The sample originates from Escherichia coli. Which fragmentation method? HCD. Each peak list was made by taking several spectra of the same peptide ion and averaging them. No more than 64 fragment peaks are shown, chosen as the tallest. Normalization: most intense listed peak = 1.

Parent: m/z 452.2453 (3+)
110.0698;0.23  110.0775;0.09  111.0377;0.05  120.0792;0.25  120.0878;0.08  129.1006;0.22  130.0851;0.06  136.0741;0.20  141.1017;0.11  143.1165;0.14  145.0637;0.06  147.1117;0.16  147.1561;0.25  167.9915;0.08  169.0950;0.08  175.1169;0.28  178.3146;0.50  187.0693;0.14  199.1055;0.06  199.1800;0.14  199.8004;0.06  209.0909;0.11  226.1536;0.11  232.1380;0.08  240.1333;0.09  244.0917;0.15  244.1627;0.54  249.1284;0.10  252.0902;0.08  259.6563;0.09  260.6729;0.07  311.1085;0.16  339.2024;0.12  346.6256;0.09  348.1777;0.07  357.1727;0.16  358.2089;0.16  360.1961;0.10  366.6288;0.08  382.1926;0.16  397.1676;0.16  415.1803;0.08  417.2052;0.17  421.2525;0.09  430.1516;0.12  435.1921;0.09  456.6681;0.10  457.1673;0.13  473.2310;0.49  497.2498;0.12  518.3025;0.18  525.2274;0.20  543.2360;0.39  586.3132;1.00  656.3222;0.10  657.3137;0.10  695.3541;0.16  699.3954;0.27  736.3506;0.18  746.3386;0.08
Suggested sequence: QDIGEILIDNPK (confidence 99%)
PTMs: none | Chemical formula: C59H99N15O21 | Explained intensity: 43% | From protein: Ribonuclease E (rne, P21513) | Protein positions: 224-235 | Species: Escherichia coli | Residues the ladder does not order: Q1-D2, G4-E5
Fragment annotation:
ion	m/z
y1-H2O	129.1006
y1-NH3	130.0851
y1	147.1117
y2-H2O	226.1536
b2	244.0917
y2	244.1627
b3	357.1727
y3	358.2089
b4-NH3	397.1676
DIGE internal	415.1803
y4	473.2310
b5-H2O	525.2274
b5	543.2360
y5	586.3132
b6	656.3222
y6	699.3954